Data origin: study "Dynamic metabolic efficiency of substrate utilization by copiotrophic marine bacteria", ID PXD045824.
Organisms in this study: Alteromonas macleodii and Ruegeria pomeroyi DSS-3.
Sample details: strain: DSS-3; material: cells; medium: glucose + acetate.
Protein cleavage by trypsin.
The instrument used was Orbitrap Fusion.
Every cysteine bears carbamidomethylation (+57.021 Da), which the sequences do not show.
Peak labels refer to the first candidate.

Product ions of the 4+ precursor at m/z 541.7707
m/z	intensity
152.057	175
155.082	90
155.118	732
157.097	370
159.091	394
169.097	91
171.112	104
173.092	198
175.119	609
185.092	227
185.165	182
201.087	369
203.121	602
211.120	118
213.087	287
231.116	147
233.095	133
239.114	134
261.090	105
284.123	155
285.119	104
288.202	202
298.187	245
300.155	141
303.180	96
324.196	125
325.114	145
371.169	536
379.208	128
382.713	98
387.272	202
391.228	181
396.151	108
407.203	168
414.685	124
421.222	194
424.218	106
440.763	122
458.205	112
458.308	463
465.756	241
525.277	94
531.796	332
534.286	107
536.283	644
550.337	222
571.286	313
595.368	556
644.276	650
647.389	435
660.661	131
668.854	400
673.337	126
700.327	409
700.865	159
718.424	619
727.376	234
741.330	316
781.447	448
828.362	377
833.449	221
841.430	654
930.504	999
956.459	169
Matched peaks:
mz,ion
175.119,y1
288.202,y2
387.272,y3
550.337,y4
647.389,y5
324.196,y5^2+
718.424,y6
833.449,y7
930.504,y8
465.756,y8^2+
534.286,y9^2+
668.854,y12^2+
660.661,y17^3+
185.092,b2
371.169,b3
828.362,b7
414.685,b7^2+
525.277,y9-H2O^2+
157.097,a2
284.123,internal ADP
407.203,internal PATH
741.330,internal PWRDAD
159.091,imm. W
Sequence: SPWRDADPATHPDAPYVIR
Assignment confidence: secure
Not ruled out: none found
Calculated mass: 2163.0498 Da
Mass error: +1.8 ppm
Explained intensity: 41%
Bonds covered: 12 of 18
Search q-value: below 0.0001
From protein: Glutamate--tRNA ligase 2 (gltX2, Q5LRH2)
Order not shown by the fragments: S1-P2, R4-D7, P8-T10
Another precursor seems to contribute: VMESGSAVAMLKDPAHPYTR/4 at m/z 540.77, with b2 231.116, y4 536.283, y5 673.337, y7 841.430, y8 956.459